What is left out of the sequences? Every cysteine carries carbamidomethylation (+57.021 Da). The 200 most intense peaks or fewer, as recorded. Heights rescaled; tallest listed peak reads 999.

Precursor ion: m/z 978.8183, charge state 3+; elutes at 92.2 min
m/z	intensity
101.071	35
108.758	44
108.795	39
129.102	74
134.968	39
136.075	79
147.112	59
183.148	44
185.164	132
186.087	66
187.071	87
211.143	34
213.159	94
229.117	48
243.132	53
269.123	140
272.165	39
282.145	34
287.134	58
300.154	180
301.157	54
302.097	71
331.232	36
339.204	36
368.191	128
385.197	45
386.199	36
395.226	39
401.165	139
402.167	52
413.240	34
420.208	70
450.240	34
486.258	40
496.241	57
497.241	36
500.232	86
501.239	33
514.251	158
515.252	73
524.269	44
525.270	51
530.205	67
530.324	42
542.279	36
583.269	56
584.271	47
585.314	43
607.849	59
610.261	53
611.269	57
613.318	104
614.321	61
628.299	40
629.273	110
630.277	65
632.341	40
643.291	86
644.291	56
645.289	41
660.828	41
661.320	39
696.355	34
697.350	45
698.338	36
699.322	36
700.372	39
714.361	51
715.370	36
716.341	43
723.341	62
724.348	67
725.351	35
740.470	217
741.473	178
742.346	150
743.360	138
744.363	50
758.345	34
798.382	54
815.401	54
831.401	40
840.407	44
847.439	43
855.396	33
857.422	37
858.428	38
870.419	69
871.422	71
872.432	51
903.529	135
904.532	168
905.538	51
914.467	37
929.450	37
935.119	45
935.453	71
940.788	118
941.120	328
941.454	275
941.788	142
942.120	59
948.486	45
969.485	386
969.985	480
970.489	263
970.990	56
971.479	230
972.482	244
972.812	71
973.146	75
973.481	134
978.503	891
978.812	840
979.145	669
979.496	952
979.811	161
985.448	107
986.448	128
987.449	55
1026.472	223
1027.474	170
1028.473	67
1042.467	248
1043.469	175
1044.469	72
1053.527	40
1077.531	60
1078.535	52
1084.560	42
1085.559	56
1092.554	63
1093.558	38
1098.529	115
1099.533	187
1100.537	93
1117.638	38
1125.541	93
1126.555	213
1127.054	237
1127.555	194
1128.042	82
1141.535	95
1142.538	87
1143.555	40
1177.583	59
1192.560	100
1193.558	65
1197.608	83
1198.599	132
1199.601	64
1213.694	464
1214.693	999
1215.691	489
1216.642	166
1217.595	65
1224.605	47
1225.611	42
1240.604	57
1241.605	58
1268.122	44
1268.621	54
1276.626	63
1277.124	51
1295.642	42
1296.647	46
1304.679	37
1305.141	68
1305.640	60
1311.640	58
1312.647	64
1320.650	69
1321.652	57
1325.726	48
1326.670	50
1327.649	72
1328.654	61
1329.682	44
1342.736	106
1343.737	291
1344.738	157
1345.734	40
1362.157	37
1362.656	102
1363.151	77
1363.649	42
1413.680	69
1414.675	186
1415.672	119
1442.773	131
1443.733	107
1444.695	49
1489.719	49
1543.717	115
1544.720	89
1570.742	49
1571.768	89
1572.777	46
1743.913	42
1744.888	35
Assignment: IPDGPTTPEIAYQMVKDETFAQTQPR picked at isotope +1
Estimated confidence: weak
Close rivals: IPDGPTTPEIAYQ(deam)MVKDETFAQTQPR, very weak
Precursor neutral mass: 2933.433 Da (M+1 peak)
Fragment ions, assuming the first: 700.372 is y6, 847.439 is y7, 948.486 is y8, 1077.531 is y9, 1192.560 is y10, 1320.650 is y11, 660.828 is y11^2, 1126.555 is y19^2, 1362.157 is y24^2, 940.788 is y25^3, 211.143 is b2, 1092.554 is b11, 831.401 is y14-NH3^2, 1295.642 is y23-H2O^2, 183.148 is a2, 972.482 is prec-H2O^3, 101.071 is imm(Q), 136.075 is imm(Y), 941.120 is y25^3 13C, 941.454 is y25^3 13C2, 941.788 is y25^3 13C3, 972.812 is prec-H2O^3 13C, 973.146 is prec-H2O^3 13C2, 973.481 is prec-H2O^3 13C3, 1078.535 is y9 13C, 1093.558 is b11 13C, 1127.054 is y19^2 13C, 1127.555 is y19^2 13C2, 1193.558 is y10 13C, 1321.652 is y11 13C, 1362.656 is y24^2 13C, 1363.151 is y24^2 13C2, 1363.649 is y24^2 13C3

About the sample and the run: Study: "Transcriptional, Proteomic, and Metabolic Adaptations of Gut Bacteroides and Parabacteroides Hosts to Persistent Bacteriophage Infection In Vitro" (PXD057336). Protein digestion was performed with trypsin. Mass spectrometer: Orbitrap Exploris 480. Fragmentation method: HCD.